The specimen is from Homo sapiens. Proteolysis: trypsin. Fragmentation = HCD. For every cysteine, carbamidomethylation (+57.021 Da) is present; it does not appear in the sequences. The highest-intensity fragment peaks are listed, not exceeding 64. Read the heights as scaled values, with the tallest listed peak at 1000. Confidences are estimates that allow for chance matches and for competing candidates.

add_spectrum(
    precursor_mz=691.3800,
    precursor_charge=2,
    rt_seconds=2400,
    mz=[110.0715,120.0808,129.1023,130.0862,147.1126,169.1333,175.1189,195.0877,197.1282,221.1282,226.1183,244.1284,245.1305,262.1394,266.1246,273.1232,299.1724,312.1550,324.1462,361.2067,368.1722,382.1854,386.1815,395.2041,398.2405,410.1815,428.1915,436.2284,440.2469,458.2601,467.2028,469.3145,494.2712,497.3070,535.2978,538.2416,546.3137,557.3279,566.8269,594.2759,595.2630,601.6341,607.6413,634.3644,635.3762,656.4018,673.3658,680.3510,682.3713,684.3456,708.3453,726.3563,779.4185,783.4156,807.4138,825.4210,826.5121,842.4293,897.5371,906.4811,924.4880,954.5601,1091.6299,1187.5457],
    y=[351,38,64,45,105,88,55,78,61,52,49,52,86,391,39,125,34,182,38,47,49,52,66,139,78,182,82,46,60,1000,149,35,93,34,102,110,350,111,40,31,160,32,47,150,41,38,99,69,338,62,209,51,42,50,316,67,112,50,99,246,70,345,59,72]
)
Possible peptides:
- [Acetyl]-TFHGAGLVVPVDK, 99%
PTMs: acetylation on the N-terminus
Precursor error: +3.8 ppm
Intensity explained: 75%
Bond coverage: 9 of 12
From protein: Histone PARylation factor 1 (HPF1, Q9NWY4)
Residues: 221-233
Labelled peaks: 110.0715 [imm. H]; 120.0808 [imm. F]; 129.1023 [y1-H2O+]; 130.0862 [y1-NH3+]; 147.1126 [y1+]; 169.1333 [int(VP-CO)]; 195.0877 [int(HG)]; 197.1282 [int(VP)]; 244.1284 [y2-H2O+]; 262.1394 [y2+]; 266.1246 [int(HGA)]; 273.1232 [b2-H2O+]; 299.1724 [int(GAGL)]; 312.1550 [int(PVD)]; 361.2067 [y3+]; 410.1815 [b3-H2O+]; 428.1915 [b3+]; 440.2469 [y4-H2O+]; 458.2601 [y4+]; 467.2028 [b4-H2O+]; 538.2416 [b5-H2O+]; 546.3137 [y11++]; 557.3279 [y5+]; 595.2630 [b6-H2O+]; 656.4018 [y6+]; 682.3713 [prec-H2O++]; 708.3453 [b7-H2O+]; 726.3563 [b7+]; 807.4138 [b8-H2O+]; 825.4210 [b8+]; 897.5371 [y9+]; 906.4811 [b9-H2O+]; 924.4880 [b9+]; 954.5601 [y10+]